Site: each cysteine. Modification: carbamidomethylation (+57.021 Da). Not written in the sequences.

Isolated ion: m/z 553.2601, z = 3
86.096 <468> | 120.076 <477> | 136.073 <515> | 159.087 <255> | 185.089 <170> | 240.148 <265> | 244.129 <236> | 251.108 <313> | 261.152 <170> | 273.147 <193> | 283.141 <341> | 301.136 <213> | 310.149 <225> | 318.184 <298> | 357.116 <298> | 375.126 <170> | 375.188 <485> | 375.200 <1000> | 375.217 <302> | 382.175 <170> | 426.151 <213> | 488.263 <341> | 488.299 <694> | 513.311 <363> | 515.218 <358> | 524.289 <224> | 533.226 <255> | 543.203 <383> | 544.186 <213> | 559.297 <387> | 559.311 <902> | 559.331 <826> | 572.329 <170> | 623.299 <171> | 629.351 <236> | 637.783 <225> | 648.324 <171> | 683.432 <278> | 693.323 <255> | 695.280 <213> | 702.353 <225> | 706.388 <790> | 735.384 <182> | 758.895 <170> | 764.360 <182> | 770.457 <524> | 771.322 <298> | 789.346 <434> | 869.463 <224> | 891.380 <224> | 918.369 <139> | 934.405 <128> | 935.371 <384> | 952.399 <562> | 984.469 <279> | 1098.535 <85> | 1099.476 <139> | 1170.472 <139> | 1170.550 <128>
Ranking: {"EMNWLDYFALGGNK": "firm, 99%"}
Bonds covered: 8 of 13
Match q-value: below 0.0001
Protein: Borealin (CDCA8, Q53HL2)
Species: Homo sapiens
Neutral mass: 1656.758 Da
Assigned peaks:
y4	375.200
y6	559.311
y7	706.388
b7	952.399
immonium Y	136.073
immonium L/I	86.096
b7-NH3	935.371
b4-H2O	543.203
b3-H2O	357.116
b6-H2O	771.322
y9	984.469
y2-NH3	244.129
y8	869.463
b4-NH3	544.186
y2	261.152
b3	375.126
int(YFA)	382.175
b8	1099.476
b9	1170.472

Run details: The biological material was derived from Homo sapiens. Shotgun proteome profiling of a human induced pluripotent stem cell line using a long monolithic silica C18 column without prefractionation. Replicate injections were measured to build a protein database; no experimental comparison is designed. Conditions of this sample: material: induced pluripotent stem cells; strain: 32R1-P32. Peptides were generated by digestion with trypsin. Instrument | TripleTOF 5600.